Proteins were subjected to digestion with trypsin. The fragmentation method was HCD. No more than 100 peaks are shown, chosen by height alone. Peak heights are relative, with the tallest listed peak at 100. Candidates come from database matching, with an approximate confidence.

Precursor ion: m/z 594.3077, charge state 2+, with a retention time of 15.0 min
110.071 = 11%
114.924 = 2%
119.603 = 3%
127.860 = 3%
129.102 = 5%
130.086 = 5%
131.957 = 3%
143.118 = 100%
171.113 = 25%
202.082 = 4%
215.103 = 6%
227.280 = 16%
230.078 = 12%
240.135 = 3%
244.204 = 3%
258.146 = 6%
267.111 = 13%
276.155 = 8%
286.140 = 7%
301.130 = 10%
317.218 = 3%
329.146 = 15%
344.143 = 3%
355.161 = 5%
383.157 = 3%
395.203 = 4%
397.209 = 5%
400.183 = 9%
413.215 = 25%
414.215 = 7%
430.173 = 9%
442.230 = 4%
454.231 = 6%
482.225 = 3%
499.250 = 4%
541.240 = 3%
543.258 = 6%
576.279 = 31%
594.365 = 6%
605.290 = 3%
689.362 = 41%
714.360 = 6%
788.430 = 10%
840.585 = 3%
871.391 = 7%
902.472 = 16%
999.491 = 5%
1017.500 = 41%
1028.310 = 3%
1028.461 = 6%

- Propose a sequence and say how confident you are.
  - AVDNVLYHEK (99%)

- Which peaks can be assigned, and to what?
  143.118 a2, 1017.500 y8, 689.362 y5, 576.279 y4, 413.215 y3, 171.113 b2, 902.472 y7, 329.146 internal VDN, 267.111 internal HE, 230.078 internal DN, 110.071 imm H, 301.130 internal YH, 788.430 y6, 400.183 b4, 430.173 internal YHE, 276.155 y2, 414.215 internal LYH, 286.140 b3, 543.258 internal LYHE, 258.146 a3, 215.103 internal VD, 130.086 y1-NH3, 999.491 y8-H2O, 129.102 y1-H2O, 499.250 b5, 202.082 internal DN-CO, 442.230 internal DNVL, 395.203 y3-H2O, 383.157 b4-NH3, 482.225 b5-NH3